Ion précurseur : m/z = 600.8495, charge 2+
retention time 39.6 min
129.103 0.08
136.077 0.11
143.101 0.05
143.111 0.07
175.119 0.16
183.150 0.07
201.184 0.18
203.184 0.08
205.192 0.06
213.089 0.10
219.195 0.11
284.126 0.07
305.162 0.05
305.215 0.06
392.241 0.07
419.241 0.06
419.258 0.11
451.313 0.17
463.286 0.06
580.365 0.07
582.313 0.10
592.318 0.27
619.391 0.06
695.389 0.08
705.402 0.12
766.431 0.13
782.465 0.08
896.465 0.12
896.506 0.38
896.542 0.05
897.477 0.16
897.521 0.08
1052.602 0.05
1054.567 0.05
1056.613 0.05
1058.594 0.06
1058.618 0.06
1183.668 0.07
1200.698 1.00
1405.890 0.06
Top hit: [iTRAQ8plex]-NYLAIFR [0.98]
Formula: C50[13C]7H89N14[15N]O13; Precursor error: -10.4 ppm; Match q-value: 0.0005; Species: Felis catus; Neutral mass: 1199.684 Da
Labelled peaks: 136.08: immonium Y, 175.12: y_1, 305.16: y_2-NH3, 419.26: b_1, 582.31: b_2, 619.39: y_5, 766.43: b_4, 782.47: y_6, 1200.70: precursor

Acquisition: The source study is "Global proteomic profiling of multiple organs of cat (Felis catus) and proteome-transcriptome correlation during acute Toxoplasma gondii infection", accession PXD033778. The sample is from Felis catus. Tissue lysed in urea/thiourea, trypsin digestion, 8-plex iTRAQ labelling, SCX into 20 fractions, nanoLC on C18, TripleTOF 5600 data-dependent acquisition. Recorded for this sample: time: 7 days post-infection. Enzyme used for proteolysis: trypsin. Spectra from TripleTOF 5600.